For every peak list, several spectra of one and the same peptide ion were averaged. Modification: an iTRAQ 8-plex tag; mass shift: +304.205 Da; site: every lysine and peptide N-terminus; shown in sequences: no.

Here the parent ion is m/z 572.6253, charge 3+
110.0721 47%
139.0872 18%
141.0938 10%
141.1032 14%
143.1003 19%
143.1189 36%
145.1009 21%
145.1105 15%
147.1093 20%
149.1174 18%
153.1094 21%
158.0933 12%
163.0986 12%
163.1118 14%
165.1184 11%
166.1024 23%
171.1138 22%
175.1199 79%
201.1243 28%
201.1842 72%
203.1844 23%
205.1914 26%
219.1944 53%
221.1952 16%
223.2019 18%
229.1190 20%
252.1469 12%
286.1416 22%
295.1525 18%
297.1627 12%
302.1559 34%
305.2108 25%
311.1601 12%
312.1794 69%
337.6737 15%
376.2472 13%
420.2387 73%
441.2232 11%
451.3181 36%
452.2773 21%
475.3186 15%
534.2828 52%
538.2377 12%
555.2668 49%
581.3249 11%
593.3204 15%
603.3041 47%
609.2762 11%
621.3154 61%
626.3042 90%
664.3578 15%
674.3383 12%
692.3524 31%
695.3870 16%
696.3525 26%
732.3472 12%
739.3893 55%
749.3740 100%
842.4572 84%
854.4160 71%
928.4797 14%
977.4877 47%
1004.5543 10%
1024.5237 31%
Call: DNSAGLDLANEHR [secure]
Modified residues: only the fixed ones; Formula: C63[13C]7H114N23[15N]O26; Calculated monoisotopic mass: 1714.8541 Da; Intensity explained: 61%; Bonds covered: 12 of 12; Protein match: Bifunctional protein PutA (putA, P09546); Position in protein: 617-629; Protein's organism: Escherichia coli; Stretches of unproven order: none
Identified fragments:
- 110.0721: imm. H
- 143.1189: int(GL-CO)
- 158.0933: y1-NH3+
- 171.1138: int(GL)
- 175.1199: y1+
- 201.1243: int(LD-CO)
- 229.1190: int(LD)
- 286.1416: int(GLD)
- 295.1525: y2-NH3+
- 305.2108: intact tag
- 312.1794: y2+
- 420.2387: b1+
- 441.2232: y3+
- 534.2828: b2+
- 538.2377: y4-NH3+
- 555.2668: y4+
- 593.3204: a3+
- 603.3041: b3-H2O+
- 609.2762: y5-NH3+
- 621.3154: b3+
- 626.3042: y5+
- 664.3578: a4+
- 674.3383: b4-H2O+
- 692.3524: b4+
- 732.3472: b5-NH3+
- 739.3893: y6+
- 749.3740: b5+
- 854.4160: y7+
- 977.4877: b7+
- 1024.5237: y9+

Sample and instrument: The sample comes from Escherichia coli. The fragmentation method was HCD.